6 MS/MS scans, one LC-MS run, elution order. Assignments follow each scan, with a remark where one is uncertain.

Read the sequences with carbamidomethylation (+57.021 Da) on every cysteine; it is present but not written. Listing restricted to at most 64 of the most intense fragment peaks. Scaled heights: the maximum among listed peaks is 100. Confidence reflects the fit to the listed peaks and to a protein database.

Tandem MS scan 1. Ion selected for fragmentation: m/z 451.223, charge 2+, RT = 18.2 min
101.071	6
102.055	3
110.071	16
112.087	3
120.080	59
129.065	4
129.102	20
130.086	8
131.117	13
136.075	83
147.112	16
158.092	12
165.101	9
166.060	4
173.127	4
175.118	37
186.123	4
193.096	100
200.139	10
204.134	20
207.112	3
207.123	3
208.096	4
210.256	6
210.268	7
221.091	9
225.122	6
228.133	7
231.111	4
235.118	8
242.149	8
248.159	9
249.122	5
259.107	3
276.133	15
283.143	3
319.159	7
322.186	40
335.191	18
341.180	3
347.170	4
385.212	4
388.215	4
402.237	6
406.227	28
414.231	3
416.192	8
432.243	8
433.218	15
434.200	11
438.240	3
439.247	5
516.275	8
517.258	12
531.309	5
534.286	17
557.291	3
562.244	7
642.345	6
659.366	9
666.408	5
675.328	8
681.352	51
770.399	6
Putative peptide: GYFQASTK
Confidence: 95%
Fragment annotation:
101.071	6	Q immonium
102.055	3	none
110.071	16	none
112.087	3	none
120.080	59	F immonium
129.065	4	none
129.102	20	y1-H2O
130.086	8	y1-NH3
131.117	13	none
136.075	83	Y immonium
147.112	16	y1
158.092	12	none
165.101	9	none
166.060	4	none
173.127	4	none
175.118	37	none
186.123	4	none
193.096	100	a2
200.139	10	none
204.134	20	none
207.112	3	none
207.123	3	none
208.096	4	none
210.256	6	none
210.268	7	none
221.091	9	b2
225.122	6	none
228.133	7	none
231.111	4	none
235.118	8	none
242.149	8	none
248.159	9	y2
249.122	5	none
259.107	3	none
276.133	15	internal FQ
283.143	3	none
319.159	7	none
322.186	40	none
335.191	18	y3
341.180	3	y6^2
347.170	4	internal FQA
385.212	4	none
388.215	4	y4-H2O
402.237	6	none
406.227	28	y4
414.231	3	none
416.192	8	none
432.243	8	none
433.218	15	none
434.200	11	internal FQAS
438.240	3	none
439.247	5	none
516.275	8	y5-H2O
517.258	12	y5-NH3
531.309	5	none
534.286	17	y5
557.291	3	none
562.244	7	none
642.345	6	none
659.366	9	none
666.408	5	none
675.328	8	none
681.352	51	y6
770.399	6	none

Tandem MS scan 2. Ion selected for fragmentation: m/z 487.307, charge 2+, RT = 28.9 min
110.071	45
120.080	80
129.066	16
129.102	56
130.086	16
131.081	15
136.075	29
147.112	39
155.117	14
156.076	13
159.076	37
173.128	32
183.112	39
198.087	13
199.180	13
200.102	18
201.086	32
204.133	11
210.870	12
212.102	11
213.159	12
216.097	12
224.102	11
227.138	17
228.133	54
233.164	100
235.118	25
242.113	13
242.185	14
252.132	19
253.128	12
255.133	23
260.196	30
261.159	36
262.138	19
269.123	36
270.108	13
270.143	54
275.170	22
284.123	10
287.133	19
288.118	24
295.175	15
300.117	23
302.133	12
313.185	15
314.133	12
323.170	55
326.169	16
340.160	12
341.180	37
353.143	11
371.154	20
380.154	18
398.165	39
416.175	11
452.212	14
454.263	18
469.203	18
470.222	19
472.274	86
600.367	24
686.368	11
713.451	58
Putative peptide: FIIKPIDK
Confidence: 85%
Fragment annotation:
110.071	45	none
120.080	80	F immonium
129.066	16	none
129.102	56	y1-H2O
130.086	16	y1-NH3
131.081	15	none
136.075	29	none
147.112	39	y1
155.117	14	none
156.076	13	none
159.076	37	none
173.128	32	none
183.112	39	none
198.087	13	none
199.180	13	none
200.102	18	none
201.086	32	none
204.133	11	none
210.870	12	none
212.102	11	none
213.159	12	none
216.097	12	none
224.102	11	none
227.138	17	none
228.133	54	none
233.164	100	a2
235.118	25	none
242.113	13	none
242.185	14	none
252.132	19	none
253.128	12	none
255.133	23	none
260.196	30	none
261.159	36	b2
262.138	19	y2
269.123	36	none
270.108	13	none
270.143	54	none
275.170	22	none
284.123	10	none
287.133	19	none
288.118	24	none
295.175	15	none
300.117	23	none
302.133	12	none
313.185	15	none
314.133	12	none
323.170	55	none
326.169	16	internal PID
340.160	12	none
341.180	37	none
353.143	11	none
371.154	20	none
380.154	18	none
398.165	39	none
416.175	11	none
452.212	14	none
454.263	18	y4-H2O
469.203	18	none
470.222	19	none
472.274	86	y4
600.367	24	y5
686.368	11	none
713.451	58	y6

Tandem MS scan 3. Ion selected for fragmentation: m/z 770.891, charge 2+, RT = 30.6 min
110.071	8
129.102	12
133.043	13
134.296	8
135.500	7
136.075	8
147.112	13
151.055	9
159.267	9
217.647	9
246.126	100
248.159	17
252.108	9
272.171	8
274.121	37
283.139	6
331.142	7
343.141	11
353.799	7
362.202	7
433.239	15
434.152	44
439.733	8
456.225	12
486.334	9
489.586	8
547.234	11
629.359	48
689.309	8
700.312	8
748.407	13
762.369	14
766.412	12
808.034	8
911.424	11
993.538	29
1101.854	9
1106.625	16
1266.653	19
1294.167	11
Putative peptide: CICILDHPVANTK
Confidence: 90%
Fragment annotation:
110.071	8	H immonium
129.102	12	y1-H2O
133.043	13	a1
134.296	8	none
135.500	7	none
136.075	8	none
147.112	13	y1
151.055	9	none
159.267	9	none
217.647	9	none
246.126	100	a2
248.159	17	y2
252.108	9	none
272.171	8	none
274.121	37	b2
283.139	6	none
331.142	7	none
343.141	11	none
353.799	7	none
362.202	7	y3
433.239	15	y4
434.152	44	b3
439.733	8	none
456.225	12	none
486.334	9	none
489.586	8	none
547.234	11	b4
629.359	48	y6
689.309	8	b12-NH3^2
700.312	8	none
748.407	13	y7-H2O
762.369	14	parent-NH3^2
766.412	12	y7
808.034	8	none
911.424	11	none
993.538	29	none
1101.854	9	none
1106.625	16	none
1266.653	19	none
1294.167	11	none

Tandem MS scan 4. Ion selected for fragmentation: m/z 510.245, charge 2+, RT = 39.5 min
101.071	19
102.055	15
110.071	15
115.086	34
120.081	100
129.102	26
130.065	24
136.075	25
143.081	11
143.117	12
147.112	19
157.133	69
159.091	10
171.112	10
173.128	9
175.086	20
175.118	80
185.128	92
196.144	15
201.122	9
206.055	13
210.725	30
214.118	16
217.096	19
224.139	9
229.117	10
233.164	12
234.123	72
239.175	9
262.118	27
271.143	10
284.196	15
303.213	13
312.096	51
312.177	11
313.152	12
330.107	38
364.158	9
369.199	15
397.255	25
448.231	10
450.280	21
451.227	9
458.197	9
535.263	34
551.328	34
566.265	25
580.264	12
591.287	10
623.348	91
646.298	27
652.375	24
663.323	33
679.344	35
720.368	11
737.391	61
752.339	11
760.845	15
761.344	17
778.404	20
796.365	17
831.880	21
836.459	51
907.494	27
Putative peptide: not identified

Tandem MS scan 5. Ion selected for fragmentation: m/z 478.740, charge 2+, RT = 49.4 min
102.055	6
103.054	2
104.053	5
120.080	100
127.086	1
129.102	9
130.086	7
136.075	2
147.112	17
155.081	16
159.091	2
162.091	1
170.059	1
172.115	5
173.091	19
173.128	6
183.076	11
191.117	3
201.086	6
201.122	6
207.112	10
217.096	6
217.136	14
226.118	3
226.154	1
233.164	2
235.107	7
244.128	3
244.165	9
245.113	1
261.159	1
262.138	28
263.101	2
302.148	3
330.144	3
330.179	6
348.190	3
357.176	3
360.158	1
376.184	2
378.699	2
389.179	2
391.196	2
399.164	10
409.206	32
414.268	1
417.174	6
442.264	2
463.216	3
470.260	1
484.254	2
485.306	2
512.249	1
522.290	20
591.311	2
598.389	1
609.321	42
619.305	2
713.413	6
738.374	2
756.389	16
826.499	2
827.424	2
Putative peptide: EAFSLFDK
Confidence: 98%
Fragment annotation:
102.055	6	a1
103.054	2	none
104.053	5	none
120.080	100	F immonium
127.086	1	none
129.102	9	y1-H2O
130.086	7	y1-NH3
136.075	2	none
147.112	17	y1
155.081	16	none
159.091	2	none
162.091	1	none
170.059	1	none
172.115	5	none
173.091	19	a2
173.128	6	internal SL-CO
183.076	11	b2-H2O
191.117	3	none
201.086	6	b2
201.122	6	internal SL
207.112	10	internal FS-CO
217.096	6	internal FS-H2O
217.136	14	none
226.118	3	none
226.154	1	none
233.164	2	internal LF-CO
235.107	7	internal FS
244.128	3	y2-H2O
244.165	9	none
245.113	1	y2-NH3
261.159	1	internal LF
262.138	28	y2
263.101	2	internal FD
302.148	3	none
330.144	3	b3-H2O
330.179	6	internal FSL-H2O
348.190	3	internal FSL
357.176	3	none
360.158	1	none
376.184	2	internal LFD
378.699	2	y6^2
389.179	2	none
391.196	2	y3-H2O
399.164	10	none
409.206	32	y3
414.268	1	none
417.174	6	b4-H2O
442.264	2	none
463.216	3	internal SLFD
470.260	1	none
484.254	2	none
485.306	2	none
512.249	1	none
522.290	20	y4
591.311	2	y5-H2O
598.389	1	none
609.321	42	y5
619.305	2	none
713.413	6	none
738.374	2	y6-H2O
756.389	16	y6
826.499	2	none
827.424	2	y7

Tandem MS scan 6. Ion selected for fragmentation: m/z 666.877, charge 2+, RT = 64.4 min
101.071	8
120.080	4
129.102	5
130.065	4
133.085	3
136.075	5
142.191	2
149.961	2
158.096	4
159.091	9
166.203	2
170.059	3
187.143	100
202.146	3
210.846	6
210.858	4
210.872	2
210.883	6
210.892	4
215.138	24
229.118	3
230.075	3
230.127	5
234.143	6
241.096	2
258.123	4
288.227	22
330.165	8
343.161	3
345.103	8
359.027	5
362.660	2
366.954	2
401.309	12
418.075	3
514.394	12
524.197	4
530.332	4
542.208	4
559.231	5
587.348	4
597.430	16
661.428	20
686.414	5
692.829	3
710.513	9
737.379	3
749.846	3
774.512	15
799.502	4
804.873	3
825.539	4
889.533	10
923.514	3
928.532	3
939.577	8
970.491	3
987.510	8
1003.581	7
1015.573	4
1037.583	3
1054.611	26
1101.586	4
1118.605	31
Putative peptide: no peptide assigned

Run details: Source organism: Actinia fragacea. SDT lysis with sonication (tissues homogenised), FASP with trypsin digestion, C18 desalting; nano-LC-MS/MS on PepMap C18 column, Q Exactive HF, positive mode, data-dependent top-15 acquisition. Protease used: trypsin. MS instrument: Q Exactive HF.